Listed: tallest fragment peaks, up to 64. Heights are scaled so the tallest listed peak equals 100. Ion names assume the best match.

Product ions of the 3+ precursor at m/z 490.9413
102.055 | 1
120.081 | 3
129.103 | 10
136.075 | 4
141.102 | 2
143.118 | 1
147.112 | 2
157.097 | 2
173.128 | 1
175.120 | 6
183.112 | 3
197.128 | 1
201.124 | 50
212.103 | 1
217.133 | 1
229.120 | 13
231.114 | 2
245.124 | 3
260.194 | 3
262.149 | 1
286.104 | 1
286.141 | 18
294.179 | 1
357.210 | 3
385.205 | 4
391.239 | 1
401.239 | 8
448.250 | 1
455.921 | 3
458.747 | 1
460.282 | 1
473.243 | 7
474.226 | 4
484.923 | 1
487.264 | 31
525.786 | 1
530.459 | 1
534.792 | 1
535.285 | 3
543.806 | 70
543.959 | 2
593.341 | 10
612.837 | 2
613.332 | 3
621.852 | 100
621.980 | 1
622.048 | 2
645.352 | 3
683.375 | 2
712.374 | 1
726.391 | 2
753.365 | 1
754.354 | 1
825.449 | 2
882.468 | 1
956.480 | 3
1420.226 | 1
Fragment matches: 175.120 y1, 262.149 y2, 460.282 y4, 401.239 y7 2+, 458.747 y8 2+, 487.264 y9 2+, 543.806 y10 2+, 593.341 y11 2+, 621.852 y12 2+, 229.120 b2, 286.141 b3, 385.205 b4, 245.124 y2-NH3, 612.837 y12-H2O 2+, 613.332 y12-NH3 2+, 201.124 a2, 129.103 int. GV-CO, 157.097 int. GV
Call: DLGVLGDRGQVVSR [99%]
Calculated monoisotopic mass: 1469.7950 Da | Precursor mass error: +4.8 ppm | Matched intensity: 81% | Backbone bonds with an ion: 9 of 13 | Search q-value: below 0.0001

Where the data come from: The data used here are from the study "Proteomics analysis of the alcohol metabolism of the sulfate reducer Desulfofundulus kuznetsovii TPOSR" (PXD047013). Taxonomy: Desulfofundulus sp. TPOSR. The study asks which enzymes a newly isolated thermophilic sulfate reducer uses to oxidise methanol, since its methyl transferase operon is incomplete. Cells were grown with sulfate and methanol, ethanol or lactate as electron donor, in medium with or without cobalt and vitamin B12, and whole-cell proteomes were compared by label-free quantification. Digestion protease: trypsin. The measurements used Orbitrap Exploris 480 as the mass spectrometer and HCD for fragmentation.